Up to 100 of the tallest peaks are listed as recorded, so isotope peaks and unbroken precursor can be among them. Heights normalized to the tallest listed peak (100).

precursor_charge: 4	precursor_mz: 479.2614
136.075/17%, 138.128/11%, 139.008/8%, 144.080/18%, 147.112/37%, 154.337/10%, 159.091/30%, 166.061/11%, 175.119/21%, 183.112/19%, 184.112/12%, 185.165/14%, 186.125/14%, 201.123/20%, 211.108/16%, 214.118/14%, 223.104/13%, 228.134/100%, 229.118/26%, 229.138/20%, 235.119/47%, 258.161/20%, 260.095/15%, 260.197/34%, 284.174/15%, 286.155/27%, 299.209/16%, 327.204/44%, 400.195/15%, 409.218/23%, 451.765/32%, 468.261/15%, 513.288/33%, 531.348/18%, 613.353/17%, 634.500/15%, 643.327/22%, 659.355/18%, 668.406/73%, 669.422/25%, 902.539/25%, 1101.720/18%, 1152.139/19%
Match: LNVWVLDGDPHHTGLLK (0.99)
Formula: C88H136N24O24 | Intensity explained: 67% | Bonds covered: 8 of 16 | Protein's organism: Elysia crispata | Stretches of unproven order: L1-N2, V5-D9, P10-H11, T13-L15
Ion assignments:
- y1, 147.112
- imm(W), 159.091
- internal NV-CO, 186.125
- internal LD-CO, 201.123
- b2-NH3, 211.108
- internal NV, 214.118
- b2, 228.134
- internal LD, 229.118
- b2 M+1, 229.138
- internal PH, 235.119
- internal VW-CO, 258.161
- y2, 260.197
- internal VW, 286.155
- a3, 299.209
- b3, 327.204
- internal NVW, 400.195
- internal HTGL, 409.218
- y8++, 451.765
- b4, 513.288
- y5, 531.348
- y12-NH3++, 643.327
- y6, 668.406

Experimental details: Material from Elysia crispata was analysed. The sample: material: mucus; time: adult. Proteolytic enzyme: trypsin. Run on Q Exactive, fragmented with HCD.